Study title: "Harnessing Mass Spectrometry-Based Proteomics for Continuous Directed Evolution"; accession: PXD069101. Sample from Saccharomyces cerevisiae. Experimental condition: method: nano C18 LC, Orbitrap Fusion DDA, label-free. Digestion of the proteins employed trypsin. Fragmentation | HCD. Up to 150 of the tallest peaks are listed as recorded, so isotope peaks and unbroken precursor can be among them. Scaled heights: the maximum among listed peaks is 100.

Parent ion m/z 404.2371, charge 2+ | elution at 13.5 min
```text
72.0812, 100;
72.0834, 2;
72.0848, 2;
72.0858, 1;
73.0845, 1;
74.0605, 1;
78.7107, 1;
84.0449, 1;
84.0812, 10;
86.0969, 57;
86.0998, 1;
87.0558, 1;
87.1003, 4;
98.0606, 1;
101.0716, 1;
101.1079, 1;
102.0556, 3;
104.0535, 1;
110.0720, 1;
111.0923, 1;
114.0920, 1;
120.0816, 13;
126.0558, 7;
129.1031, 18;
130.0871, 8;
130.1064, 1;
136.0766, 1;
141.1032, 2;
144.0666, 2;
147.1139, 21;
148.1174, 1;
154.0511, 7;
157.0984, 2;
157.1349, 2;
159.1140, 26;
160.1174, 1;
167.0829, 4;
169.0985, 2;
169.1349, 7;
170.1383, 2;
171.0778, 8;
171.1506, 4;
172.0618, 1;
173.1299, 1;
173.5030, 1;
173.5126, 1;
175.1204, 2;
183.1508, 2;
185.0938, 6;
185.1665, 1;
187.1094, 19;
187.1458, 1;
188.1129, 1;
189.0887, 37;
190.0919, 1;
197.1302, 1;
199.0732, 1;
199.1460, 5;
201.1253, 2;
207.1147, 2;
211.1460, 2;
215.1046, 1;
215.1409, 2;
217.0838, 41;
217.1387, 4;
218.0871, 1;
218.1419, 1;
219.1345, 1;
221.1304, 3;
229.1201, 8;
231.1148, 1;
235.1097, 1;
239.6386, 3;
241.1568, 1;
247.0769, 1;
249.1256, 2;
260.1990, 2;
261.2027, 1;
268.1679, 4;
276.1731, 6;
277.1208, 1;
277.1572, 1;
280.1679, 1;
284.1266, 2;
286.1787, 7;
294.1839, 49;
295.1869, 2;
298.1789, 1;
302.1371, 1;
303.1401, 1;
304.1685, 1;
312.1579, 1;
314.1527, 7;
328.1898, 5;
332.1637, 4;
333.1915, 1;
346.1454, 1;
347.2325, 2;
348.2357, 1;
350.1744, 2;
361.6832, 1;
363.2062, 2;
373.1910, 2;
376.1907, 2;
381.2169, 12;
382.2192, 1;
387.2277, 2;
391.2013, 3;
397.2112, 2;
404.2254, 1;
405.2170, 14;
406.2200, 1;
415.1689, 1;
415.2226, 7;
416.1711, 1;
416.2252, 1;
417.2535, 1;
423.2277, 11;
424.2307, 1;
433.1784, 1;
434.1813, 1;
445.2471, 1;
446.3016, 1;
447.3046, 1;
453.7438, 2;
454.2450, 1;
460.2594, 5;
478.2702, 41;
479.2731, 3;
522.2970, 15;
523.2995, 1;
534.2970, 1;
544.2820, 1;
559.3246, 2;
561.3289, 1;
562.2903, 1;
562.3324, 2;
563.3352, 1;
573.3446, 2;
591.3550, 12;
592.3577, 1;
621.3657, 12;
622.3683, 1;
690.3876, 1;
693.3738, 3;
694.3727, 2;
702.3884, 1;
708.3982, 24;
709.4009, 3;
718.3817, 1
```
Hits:
#1 VSVVEFK | confident
Formula: C38H62N8O11 | Explained intensity: 52% | From protein: Protein transport protein SEC13 (SEC13, Q04491) | Measured neutral mass: 806.460 Da | Order not fixed by the main ion series: none
Fragment annotation: 72.0812: imm. V, 84.0449: imm. E-H2O, 84.0812: imm. K-NH3, 101.1079: imm. K, 102.0556: imm. E, 120.0816: imm. F, 129.1031: y1-H2O+, 130.0871: y1-NH3+, 130.1064: y1-H2O+ isotope, 147.1139: y1+, 148.1174: y1+ isotope, 159.1140: a2+, 160.1174: a2+ isotope, 169.0985: b2-H2O+, 171.1506: internal VV-CO, 187.1094: b2+, 188.1129: b2+ isotope, 199.1460: internal VV, 201.1253: internal VE-CO, 229.1201: internal VE, 249.1256: internal EF-CO, 268.1679: b3-H2O+, 276.1731: y2-H2O+, 277.1208: internal EF, 277.1572: y2-NH3+, 286.1787: b3+, 294.1839: y2+, 295.1869: y2+ isotope, 328.1898: internal VVE, 376.1907: internal VEF, 405.2170: y3-H2O+, 406.2200: y3-H2O+ isotope, 415.2226: internal SVVE, 416.2252: internal SVVE isotope, 423.2277: y3+, 424.2307: y3+ isotope, 522.2970: y4+, 523.2995: y4+ isotope, 621.3657: y5+, 622.3683: y5+ isotope, 690.3876: y6-H2O+, 708.3982: y6+, 709.4009: y6+ isotope